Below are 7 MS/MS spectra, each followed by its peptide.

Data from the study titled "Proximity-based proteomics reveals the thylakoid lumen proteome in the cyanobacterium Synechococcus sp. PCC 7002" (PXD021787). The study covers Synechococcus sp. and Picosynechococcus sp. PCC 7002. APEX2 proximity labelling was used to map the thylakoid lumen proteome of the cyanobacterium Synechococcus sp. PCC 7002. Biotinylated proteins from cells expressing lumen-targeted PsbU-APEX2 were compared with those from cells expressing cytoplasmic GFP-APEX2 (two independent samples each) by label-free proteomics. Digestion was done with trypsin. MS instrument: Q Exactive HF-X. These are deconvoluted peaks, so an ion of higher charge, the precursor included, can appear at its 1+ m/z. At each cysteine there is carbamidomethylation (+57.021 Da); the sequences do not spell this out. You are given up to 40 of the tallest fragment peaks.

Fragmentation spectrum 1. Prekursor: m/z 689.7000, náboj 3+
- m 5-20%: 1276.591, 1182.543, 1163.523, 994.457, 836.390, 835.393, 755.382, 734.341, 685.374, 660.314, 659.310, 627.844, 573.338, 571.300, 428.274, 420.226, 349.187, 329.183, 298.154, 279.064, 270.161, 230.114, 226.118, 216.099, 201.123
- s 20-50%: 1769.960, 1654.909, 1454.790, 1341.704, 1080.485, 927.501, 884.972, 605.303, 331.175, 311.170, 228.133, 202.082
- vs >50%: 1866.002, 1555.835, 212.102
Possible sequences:
1. SNPNVTLSLVDLEGAEPRR, 99%
Modified residues: none | Share of listed intensity explained: 61%
Interpreted peaks: 1866.002 = y17; 1555.835 = y14; 212.102 = internal NP; 1454.790 = y13; 1341.704 = y12; 927.501 = y8; 1654.909 = y15; 311.170 = internal PNV; 884.972 = y16++; 202.082 = b2; 428.274 = y3; 627.844 = y11++; 685.374 = y6; 571.300 = y10++; 201.123 = internal VT

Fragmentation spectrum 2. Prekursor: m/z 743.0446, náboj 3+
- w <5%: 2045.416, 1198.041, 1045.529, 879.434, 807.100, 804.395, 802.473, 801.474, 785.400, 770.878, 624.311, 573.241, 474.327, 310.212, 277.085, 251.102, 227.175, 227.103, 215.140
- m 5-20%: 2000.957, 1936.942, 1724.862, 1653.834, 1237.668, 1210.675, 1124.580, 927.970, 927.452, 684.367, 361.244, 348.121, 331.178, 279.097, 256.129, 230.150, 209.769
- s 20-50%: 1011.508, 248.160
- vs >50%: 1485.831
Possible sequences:
1. LIM[Oxidation]EALGRPNDYTLAYQSR, 90%
Modified residues: oxidation on M3 | Share of listed intensity explained: 18%
Interpreted peaks: 1936.942 = y17-CH4SO; 2000.957 = y17; 1724.862 = y15; 1653.834 = y14; 927.452 = y16++; 624.311 = y5; 770.878 = y13++; 227.175 = b2; 310.212 = b3-CH4SO

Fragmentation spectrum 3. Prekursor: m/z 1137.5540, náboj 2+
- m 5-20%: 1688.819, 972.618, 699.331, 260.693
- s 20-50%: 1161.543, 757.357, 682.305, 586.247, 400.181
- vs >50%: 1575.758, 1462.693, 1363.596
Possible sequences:
1. DALGNDIIVSDYLQTHTAGDR, 90%
Modified residues: none | Share of listed intensity explained: 69%
Interpreted peaks: 1575.758 = y14; 1462.693 = y13; 757.357 = y7; 586.247 = b6; 400.181 = internal LGND; 1161.543 = y10; 682.305 = y12++; 699.331 = b7

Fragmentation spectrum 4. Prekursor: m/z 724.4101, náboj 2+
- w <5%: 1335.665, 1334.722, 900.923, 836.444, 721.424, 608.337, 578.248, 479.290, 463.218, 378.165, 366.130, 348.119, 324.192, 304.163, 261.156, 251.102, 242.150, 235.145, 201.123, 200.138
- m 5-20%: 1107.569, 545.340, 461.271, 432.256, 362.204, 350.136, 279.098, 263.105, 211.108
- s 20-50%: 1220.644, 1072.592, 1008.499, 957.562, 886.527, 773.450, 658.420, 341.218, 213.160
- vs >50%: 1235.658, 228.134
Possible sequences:
1. IVYDALDIIKER, 99%
Modified residues: none | Share of listed intensity explained: 59%
Interpreted peaks: 1235.658 = y10; 213.160 = b2; 1072.592 = y9; 773.450 = y6; 957.562 = y8; 886.527 = y7; 658.420 = y5; 279.098 = internal YD; 545.340 = y4; 350.136 = internal YDA; 432.256 = y3; 251.102 = internal YD-CO; 304.163 = y2; 479.290 = y8++; 378.165 = internal VYD; 1334.722 = y11; 463.218 = internal YDAL

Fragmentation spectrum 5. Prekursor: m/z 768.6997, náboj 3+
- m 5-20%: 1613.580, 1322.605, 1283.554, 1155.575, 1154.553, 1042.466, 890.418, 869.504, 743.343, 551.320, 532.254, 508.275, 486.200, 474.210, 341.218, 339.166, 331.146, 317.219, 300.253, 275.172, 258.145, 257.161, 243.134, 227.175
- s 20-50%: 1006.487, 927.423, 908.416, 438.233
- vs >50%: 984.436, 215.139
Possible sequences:
1. EINM[Oxidation]KEFIEGLGCSELYQK, 90%
Modified residues: oxidation on M4 | Share of listed intensity explained: 68%
Interpreted peaks: 984.436 = y8; 215.139 = a2; 438.233 = y3; 908.416 = b7; 927.423 = y7; 1154.553 = y10; 551.320 = y4; 339.166 = b3-H2O; 890.418 = b7-H2O; 257.161 = y2-H2O; 275.172 = y2; 258.145 = y2-NH3; 486.200 = b4-H2O; 331.146 = internal LGC; 743.343 = b6-H2O; 243.134 = b2

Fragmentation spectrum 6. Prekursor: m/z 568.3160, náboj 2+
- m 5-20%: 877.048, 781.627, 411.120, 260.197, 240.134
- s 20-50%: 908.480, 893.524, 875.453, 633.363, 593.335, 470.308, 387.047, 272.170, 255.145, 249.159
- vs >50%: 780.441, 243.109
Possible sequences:
1. GGQIFYVVPR, 99%
Modified residues: none | Share of listed intensity explained: 57%
Interpreted peaks: 780.441 = y6; 243.109 = b3; 633.363 = y5; 272.170 = y2; 893.524 = y7; 255.145 = y2-NH3; 470.308 = y4

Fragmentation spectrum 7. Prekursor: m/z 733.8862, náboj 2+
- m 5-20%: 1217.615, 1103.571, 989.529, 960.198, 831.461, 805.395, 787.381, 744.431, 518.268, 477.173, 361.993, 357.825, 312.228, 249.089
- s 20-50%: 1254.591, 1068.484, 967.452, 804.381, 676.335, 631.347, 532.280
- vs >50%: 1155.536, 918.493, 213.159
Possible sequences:
1. VIVSTYQSASGAGAR, 90%
Modified residues: none | Share of listed intensity explained: 56%
Interpreted peaks: 213.159 = b2; 1155.536 = y12; 1254.591 = y13; 676.335 = y8; 967.452 = y10; 804.381 = y9; 518.268 = y6; 312.228 = b3